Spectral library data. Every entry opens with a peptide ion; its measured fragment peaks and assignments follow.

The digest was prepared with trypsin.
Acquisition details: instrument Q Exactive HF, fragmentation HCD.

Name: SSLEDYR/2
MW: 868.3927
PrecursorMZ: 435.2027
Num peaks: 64
150.055 3
155.081 2
155.118 4
157.061 3 b2-H2O
157.097 3
157.108 2 y1-H2O
157.134 1
158.092 10 y1-NH3
159.092 4
159.113 2
167.081 3
169.097 1
169.134 4
171.077 1
173.128 22 SL-CO internal
175.071 10 b2
175.119 35 y1
180.101 2
183.112 7 SL-H2O internal
185.165 1
187.144 7
197.128 5
199.072 1
199.180 1
201.123 5 SL internal
206.093 4
207.112 2
211.108 1
215.138 7 LE-CO internal
223.108 1
226.118 3
231.080 1
242.150 3
243.135 3 LE internal
244.129 2
244.164 1
245.076 1 ED internal
251.103 3
258.144 1
261.156 3
270.144 5 b3-H2O
271.175 1
272.170 1
274.188 1
310.176 3
318.178 2
321.155 9 y2-NH3
338.182 100 y2
358.160 3 LED internal
371.239 4
400.231 3
429.245 4
447.737 1
453.209 16 y3
504.283 1
513.314 3
564.241 6 y4-H2O
565.228 2 y4-NH3
582.251 29 y4
584.352 2
642.394 1
695.335 22 y5
770.408 3
782.370 6 y6
Assignment confidence: highly likely, 90%